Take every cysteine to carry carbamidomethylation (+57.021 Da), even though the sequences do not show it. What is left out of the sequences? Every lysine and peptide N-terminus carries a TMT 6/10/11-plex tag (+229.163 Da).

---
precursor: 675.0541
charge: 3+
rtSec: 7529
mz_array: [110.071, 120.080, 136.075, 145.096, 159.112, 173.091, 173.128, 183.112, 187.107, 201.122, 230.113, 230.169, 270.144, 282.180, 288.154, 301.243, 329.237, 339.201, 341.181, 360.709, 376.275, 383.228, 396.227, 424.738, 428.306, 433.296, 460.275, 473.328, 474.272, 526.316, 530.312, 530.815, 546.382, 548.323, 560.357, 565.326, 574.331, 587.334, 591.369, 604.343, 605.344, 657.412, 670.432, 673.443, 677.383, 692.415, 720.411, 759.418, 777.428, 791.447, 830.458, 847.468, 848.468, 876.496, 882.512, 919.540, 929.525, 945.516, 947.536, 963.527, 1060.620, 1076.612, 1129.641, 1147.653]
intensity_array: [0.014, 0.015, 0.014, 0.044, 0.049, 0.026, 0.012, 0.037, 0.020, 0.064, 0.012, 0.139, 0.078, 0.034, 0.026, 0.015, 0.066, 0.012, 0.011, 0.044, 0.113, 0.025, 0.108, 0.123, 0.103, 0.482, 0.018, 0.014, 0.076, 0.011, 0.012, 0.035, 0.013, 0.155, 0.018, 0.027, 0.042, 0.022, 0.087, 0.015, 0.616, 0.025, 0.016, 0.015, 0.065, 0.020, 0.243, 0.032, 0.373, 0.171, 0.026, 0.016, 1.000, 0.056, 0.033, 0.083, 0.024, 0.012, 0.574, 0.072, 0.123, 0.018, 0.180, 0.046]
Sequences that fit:
1. VVYEAGVLSVTAGDGK (99%)
PTMs: only the fixed ones
Matched intensity: 86%
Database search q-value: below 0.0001
Species: Felis catus
Precursor neutral mass: 2022.140 Da
Residues the ladder does not order: T11-A12
Peak assignments:
376.28: y1 +K
433.30: y2 +G
548.32: y3 +D
605.34: y4 +G
777.43: y6 +TA
876.50: y7 +V
963.53: y8 +S
1076.61: y9 +L
329.24: b1 +V
428.31: b2 +V
591.37: b3 +Y
720.41: b4 +E
791.45: b5 +A
848.47: b6 +G
947.54: b7 +V
1060.62: b8 +L
1147.65: b9 +S
530.31: y3-18
587.33: y4-18
759.42: y6-18
945.52: y8-18
830.46: b6-18
929.53: b7-18
1129.64: b9-18
301.24: a1
692.42: a4
919.54: a7
145.10: int. TA-28
159.11: int. SV-28
173.09: int. TA
173.13: int. LS-28
183.11: int. LS-18
187.11: int. SV
201.12: int. LS
230.11: int. TAG
270.14: int. SVT-18
288.15: int. SVT
136.08: Y immonium
230.17: intact tag

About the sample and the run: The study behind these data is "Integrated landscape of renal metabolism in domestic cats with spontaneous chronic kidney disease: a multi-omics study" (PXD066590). Source organism: Felis catus. The sample: material: kidney cortex. enzyme=trypsin. Note that the instrument was Orbitrap Fusion Lumos.